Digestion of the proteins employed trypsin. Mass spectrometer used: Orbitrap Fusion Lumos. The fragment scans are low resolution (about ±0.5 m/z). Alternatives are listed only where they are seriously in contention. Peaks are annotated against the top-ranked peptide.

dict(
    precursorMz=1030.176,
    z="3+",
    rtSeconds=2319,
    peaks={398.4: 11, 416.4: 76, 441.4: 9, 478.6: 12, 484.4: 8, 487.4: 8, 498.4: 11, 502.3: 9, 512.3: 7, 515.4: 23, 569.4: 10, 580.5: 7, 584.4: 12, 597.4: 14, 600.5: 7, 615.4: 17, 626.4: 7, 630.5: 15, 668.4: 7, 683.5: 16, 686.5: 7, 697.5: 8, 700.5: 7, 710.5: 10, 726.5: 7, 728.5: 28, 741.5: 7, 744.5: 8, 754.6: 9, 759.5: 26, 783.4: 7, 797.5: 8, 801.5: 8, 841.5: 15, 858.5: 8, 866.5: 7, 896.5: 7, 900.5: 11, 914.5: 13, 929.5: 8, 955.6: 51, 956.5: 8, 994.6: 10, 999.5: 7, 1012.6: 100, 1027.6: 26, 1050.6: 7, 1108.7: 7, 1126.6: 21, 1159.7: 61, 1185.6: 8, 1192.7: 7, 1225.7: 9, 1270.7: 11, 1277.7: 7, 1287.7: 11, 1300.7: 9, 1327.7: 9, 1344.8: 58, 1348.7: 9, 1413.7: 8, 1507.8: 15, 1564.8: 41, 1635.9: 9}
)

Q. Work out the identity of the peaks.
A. 398.4 -> y4-H2O; 416.4 -> y4; 478.6 -> y9²⁺; 498.4 -> y5-NH3; 515.4 -> y5; 580.5 -> y11²⁺; 600.5 -> b5; 630.5 -> y6; 700.5 -> a7; 710.5 -> b7-H2O; 728.5 -> b7; 741.5 -> y7-H2O; 759.5 -> y7; 841.5 -> b8; 858.5 -> y8; 866.5 -> y17-H2O²⁺; 955.6 -> y9; 994.6 -> y10-H2O; 999.5 -> a10; 1012.6 -> y10; 1027.6 -> b10; 1108.7 -> b11-H2O; 1126.6 -> b11; 1159.7 -> y11; 1225.7 -> b12; 1270.7 -> y12-NH3; 1287.7 -> y12; 1300.7 -> y26-H2O²⁺; 1327.7 -> y13-NH3; 1344.8 -> y13; 1507.8 -> y14; 1564.8 -> y15; 1635.9 -> y16

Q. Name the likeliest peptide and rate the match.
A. ILDEEGAIDAVVNNAGYGQFGPVEDVPTAK (confidence 99%)

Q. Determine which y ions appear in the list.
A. y4, y5, y6, y7, y8, y9, y10, y11, y12, y13, y14, y15 and y16.

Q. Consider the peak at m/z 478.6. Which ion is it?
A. For m/z 478.6, the assignment is y9²⁺: the last 9 residues (PVEDVPTAK), charge 2+.